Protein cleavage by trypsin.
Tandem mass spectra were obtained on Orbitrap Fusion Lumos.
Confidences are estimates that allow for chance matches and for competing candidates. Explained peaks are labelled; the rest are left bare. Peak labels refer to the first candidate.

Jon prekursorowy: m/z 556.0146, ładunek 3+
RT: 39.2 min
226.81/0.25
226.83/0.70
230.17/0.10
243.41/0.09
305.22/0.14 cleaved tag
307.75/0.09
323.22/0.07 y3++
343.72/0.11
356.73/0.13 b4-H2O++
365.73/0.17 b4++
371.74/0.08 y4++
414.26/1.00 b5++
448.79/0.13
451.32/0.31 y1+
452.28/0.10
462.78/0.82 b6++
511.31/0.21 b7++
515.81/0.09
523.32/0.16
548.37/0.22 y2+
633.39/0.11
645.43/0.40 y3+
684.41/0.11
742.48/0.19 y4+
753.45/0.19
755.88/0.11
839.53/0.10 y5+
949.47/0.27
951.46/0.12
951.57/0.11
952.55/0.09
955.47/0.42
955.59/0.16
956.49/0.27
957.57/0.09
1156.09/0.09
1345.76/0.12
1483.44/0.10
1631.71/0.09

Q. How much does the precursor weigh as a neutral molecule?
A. The expression (m/z − 1.00728) × 3 evaluates to 1665.022 Da.

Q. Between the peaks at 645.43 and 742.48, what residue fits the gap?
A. Taking the difference yields 97.05, in agreement with proline (P), residue mass 97.05.

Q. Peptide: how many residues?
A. The peptide is 10 residues long.

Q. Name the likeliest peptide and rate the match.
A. [TMTpro]-RATPPPPPPK[TMTpro]
Match confidence: confident, 99%